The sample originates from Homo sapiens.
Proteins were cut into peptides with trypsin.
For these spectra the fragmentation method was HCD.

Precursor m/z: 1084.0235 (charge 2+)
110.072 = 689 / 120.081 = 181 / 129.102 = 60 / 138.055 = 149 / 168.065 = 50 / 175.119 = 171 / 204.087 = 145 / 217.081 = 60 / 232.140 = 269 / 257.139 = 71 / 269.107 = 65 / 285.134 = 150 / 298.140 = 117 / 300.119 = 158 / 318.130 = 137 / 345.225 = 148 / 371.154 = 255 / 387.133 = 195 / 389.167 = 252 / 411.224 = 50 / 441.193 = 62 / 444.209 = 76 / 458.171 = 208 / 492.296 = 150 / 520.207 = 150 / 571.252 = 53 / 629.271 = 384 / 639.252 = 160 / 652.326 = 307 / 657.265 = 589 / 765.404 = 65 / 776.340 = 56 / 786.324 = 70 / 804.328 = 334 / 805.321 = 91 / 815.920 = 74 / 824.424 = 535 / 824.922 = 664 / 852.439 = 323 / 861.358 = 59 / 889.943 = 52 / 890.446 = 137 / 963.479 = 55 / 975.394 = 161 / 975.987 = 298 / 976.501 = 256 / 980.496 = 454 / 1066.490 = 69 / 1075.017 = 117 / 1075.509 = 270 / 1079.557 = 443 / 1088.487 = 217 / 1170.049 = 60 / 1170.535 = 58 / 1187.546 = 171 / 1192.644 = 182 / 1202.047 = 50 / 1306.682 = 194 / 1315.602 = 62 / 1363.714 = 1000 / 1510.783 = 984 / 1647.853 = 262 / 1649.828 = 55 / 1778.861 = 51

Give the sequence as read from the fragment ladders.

A precursor at m/z 1084.0235 with charge 2+ means a neutral mass of 2166.032 Da.

Beginning at water plus a proton (19.018), read the y ions from the C-terminus:
y1 175.119: +156.101 = R
y2 232.140: +57.021 = G
y3 345.225: +113.085 = L/I
y4 492.296: +147.071 = F
y5 652.326: +160.030 = C(+57.02)
y6 765.404: +113.078 = L/I
y7 852.439: +87.035 = S
y8 980.496: +128.057 = Q
y9 1079.557: +99.061 = V
y10 1192.644: +113.087 = L/I
y11 1306.682: +114.038 = N
y12 1363.714: +57.032 = G
y13 1510.783: +147.069 = F
y14 1647.853: +137.070 = H
Last y ion to whole peptide (MH+): 519.19 = a gap (residues unknown)

Start at 1.007 (a proton) and follow the b series from the N-terminus:
b2 217.081: +216.074 = possibly D + T, or E + S
b3 318.130: +101.049 = T
b4 389.167: +71.037 = A
b5 520.207: +131.040 = M
b6 657.265: +137.058 = H
b7 804.328: +147.063 = F
b8 861.358: +57.030 = G
b9 975.394: +114.036 = N
b10 1088.487: +113.093 = L/I
b11 1187.546: +99.059 = V
b12 1315.602: +128.056 = Q

Reading, N- to C-terminus: (216.074 Da)TAMHFGNLVQSLC(+57.02)FLGR (unresolved stretches are given as masses). Read L as L or I.

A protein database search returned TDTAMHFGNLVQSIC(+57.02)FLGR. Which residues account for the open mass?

216.074 = TD (calculated 216.075)
Peptide mass: 2166.035 Da (calculated).

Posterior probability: 99%
Identified fragments: 110.07 -> imm(H), 120.08 -> imm(F), 175.12 -> y1+, 217.08 -> b2+, 232.14 -> y2+, 257.14 -> internal HF-CO, 269.11 -> internal MH, 285.13 -> internal HF, 300.12 -> b3-H2O+, 318.13 -> b3+, 345.23 -> y3+, 371.15 -> b4-H2O+, 389.17 -> b4+, 441.19 -> internal TAMH, 492.30 -> y4+, 520.21 -> b5+, 629.27 -> a6+, 639.25 -> b6-H2O+, 652.33 -> y5+, 657.27 -> b6+, 765.40 -> y6+, 776.34 -> a7+, 786.32 -> b7-H2O+, 804.33 -> b7+, 815.92 -> y14-NH3++, 824.42 -> y14++, 824.92 -> y14++ iso1, 852.44 -> y7+, 861.36 -> b8+, 889.94 -> y15++, 963.48 -> y8-NH3+, 975.39 -> b9+, 975.99 -> y17++, 980.50 -> y8+, 1075.02 -> parent-H2O++, 1075.51 -> parent-NH3++, 1079.56 -> y9+, 1088.49 -> b10+, 1170.54 -> b11-NH3+, 1187.55 -> b11+, 1192.64 -> y10+, 1306.68 -> y11+, 1315.60 -> b12+, 1363.71 -> y12+, 1510.78 -> y13+, 1647.85 -> y14+, 1778.86 -> y15+